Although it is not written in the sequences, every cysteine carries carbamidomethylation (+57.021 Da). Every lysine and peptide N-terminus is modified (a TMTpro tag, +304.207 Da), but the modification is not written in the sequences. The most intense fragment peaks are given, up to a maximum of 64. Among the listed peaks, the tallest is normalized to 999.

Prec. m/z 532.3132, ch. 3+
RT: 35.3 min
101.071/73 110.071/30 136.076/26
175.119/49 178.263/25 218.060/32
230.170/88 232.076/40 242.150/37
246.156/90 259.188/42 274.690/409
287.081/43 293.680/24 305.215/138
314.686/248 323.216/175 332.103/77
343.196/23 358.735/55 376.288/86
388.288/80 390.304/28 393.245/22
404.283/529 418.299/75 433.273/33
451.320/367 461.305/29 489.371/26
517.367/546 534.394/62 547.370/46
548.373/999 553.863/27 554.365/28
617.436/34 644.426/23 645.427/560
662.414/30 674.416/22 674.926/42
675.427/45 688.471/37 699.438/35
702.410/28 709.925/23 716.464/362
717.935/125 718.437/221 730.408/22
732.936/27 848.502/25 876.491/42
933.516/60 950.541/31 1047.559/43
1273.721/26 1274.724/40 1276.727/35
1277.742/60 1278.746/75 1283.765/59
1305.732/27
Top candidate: VIQACGNPK 0.99
Modified residues: only the fixed ones | Calculated mass: 1593.9158 Da | Backbone bonds with an ion: 8 of 8 | From protein: Glypican-1 (Gpc1, Q9QZF2) | Protein's organism: Mus musculus | Neutral mass: 1593.918 Da
Interpreted peaks:
101.071/73[imm Q] 110.071/30[none] 136.076/26[none]
175.119/49[none] 178.263/25[none] 218.060/32[internal CG]
230.170/88[none] 232.076/40[internal AC] 242.150/37[internal IQ]
246.156/90[none] 259.188/42[none] 274.690/409[y2^2]
287.081/43[none] 293.680/24[none] 305.215/138[intact tag]
314.686/248[none] 323.216/175[none] 332.103/77[internal CGN]
343.196/23[none] 358.735/55[none] 376.288/86[a1]
388.288/80[none] 390.304/28[none] 393.245/22[none]
404.283/529[b1] 418.299/75[none] 433.273/33[none]
451.320/367[y1] 461.305/29[none] 489.371/26[a2]
517.367/546[b2] 534.394/62[none] 547.370/46[none]
548.373/999[y2] 553.863/27[none] 554.365/28[none]
617.436/34[a3] 644.426/23[none] 645.427/560[b3]
662.414/30[y3] 674.416/22[none] 674.926/42[none]
675.427/45[none] 688.471/37[a4] 699.438/35[b4-NH3]
702.410/28[y4-NH3] 709.925/23[none] 716.464/362[b4]
717.935/125[none] 718.437/221[none] 730.408/22[none]
732.936/27[none] 848.502/25[a5] 876.491/42[b5]
933.516/60[b6] 950.541/31[none] 1047.559/43[b7]
1273.721/26[none] 1274.724/40[none] 1276.727/35[none]
1277.742/60[none] 1278.746/75[none] 1283.765/59[none]
1305.732/27[none]

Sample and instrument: The sample under study is from Mus musculus. Experimental condition: material: heart. Protease used: trypsin. Spectra were acquired by HCD fragmentation; the instrument was Orbitrap Fusion Lumos.